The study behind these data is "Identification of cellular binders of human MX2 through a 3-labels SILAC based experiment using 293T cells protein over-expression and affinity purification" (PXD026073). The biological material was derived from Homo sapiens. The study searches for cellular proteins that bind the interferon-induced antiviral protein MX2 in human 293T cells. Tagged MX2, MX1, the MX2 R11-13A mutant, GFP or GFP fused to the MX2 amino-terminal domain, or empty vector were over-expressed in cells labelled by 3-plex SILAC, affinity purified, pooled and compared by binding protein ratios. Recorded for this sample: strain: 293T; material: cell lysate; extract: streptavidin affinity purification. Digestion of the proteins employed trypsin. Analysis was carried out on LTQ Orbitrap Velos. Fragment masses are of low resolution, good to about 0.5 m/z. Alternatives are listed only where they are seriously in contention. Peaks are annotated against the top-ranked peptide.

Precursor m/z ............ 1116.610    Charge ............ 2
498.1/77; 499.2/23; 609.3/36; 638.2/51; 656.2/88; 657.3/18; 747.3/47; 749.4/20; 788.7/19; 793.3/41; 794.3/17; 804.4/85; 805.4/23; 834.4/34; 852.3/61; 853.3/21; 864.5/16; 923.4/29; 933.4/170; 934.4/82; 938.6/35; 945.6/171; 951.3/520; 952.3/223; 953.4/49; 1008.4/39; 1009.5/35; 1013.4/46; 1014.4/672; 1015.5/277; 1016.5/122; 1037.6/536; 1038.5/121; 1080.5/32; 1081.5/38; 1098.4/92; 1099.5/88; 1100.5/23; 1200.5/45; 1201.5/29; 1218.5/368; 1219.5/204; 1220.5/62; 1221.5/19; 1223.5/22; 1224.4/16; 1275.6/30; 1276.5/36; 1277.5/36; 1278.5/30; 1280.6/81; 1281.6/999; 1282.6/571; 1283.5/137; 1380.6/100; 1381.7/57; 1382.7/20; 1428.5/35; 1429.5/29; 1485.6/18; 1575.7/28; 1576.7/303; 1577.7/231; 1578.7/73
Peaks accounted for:
- y7, 747.3
- y8 +G, 804.4
- y10 +PI, 1014.4
- y13 +PAV, 1281.6
- y14 +V, 1380.6
- y16 +PV, 1576.7
- y19²⁺ +PTD, 945.6
- y21²⁺ +PS, 1037.6
- b7, 656.2
- b9 +PV, 852.3
- b10 +V, 951.3
- b13 +PAV, 1218.5
- b15 +PI, 1428.5
- b16 +G, 1485.6
- b7-H2O, 638.2
- b9-H2O, 834.4
- b10-H2O, 933.4
- b13-H2O, 1200.5
- a10, 923.4
- b7 13C, 657.3
- y8 13C, 805.4
- b9 13C, 853.3
- b10-H2O 13C, 934.4
- b10 13C, 952.3
- y10 13C, 1015.5
- b13 13C, 1219.5
- y13 13C, 1282.6
- y14 13C, 1381.7
- b15 13C, 1429.5
- y16 13C, 1577.7
Best match: ASPSPTDPVVPAVPIGPPPAGFR(+6.02), highly likely, 90%
Modifications: a heavy SILAC label on R23; Share of listed intensity explained: 79%; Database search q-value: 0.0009; Organism: Homo sapiens; Order not fixed by the main ion series: A1-S2, P3-S4, P5-D7, P8-V9, P11-V13, P14-I15, P17-R23